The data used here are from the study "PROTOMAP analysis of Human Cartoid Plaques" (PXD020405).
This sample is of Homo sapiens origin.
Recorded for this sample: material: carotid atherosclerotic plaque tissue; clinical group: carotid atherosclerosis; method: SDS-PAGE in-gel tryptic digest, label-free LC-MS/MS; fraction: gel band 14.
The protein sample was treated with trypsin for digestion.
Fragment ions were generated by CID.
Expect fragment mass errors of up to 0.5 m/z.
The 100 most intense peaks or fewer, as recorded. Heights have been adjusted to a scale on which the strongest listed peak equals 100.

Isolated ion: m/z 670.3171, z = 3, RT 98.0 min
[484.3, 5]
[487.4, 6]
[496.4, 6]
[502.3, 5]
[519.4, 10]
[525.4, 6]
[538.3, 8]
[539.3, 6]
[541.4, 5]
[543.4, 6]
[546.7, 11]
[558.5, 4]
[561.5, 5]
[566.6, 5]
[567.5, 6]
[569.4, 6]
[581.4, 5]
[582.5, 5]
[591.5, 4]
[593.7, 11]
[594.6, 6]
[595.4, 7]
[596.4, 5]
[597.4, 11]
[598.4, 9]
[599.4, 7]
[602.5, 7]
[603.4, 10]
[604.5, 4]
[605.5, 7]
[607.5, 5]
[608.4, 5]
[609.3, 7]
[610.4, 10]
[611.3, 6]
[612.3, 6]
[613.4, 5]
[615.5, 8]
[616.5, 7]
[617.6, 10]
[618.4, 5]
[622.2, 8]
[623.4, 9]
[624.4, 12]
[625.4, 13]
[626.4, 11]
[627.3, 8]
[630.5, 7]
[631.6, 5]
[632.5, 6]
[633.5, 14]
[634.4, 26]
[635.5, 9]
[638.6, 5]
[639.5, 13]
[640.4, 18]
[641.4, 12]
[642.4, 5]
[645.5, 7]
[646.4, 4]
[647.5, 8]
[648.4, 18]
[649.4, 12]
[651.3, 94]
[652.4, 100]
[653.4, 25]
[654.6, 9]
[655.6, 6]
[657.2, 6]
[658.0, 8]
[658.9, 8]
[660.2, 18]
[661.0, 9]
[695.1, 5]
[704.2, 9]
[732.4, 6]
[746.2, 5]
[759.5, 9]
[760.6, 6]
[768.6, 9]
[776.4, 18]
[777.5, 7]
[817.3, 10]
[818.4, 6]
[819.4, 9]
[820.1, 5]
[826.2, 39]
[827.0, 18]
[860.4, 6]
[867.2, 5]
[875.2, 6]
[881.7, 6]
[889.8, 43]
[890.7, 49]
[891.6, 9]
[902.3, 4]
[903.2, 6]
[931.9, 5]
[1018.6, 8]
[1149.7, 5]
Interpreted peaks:
m/z 519.4: y4
m/z 648.4: y5 +E
m/z 776.4: y6 +Q
m/z 1018.6: y8 +EL
m/z 1149.7: y9 +M
m/z 639.5: y10²⁺ +K
m/z 704.2: y11²⁺ +E
m/z 768.6: y12²⁺ +E
m/z 826.2: y13²⁺ +D
m/z 603.4: b5
m/z 732.4: b6 +E
m/z 860.4: b7 +K
m/z 617.6: b10²⁺ +MEL
m/z 759.5: y6-NH3 or y12-H2O²⁺
m/z 889.8: y7 or y14²⁺
m/z 604.5: b5 iso1
m/z 777.5: y6 iso1
First choice: [Formyl]-AMKDEEKMELQEMQLK - 40%; alternatively [Formyl]-AMKDEEKMEIQEMQLK - 40%; alternatively something else - 20%
Leucine and isoleucine cannot be told apart here.
Observed mass: 2007.929 Da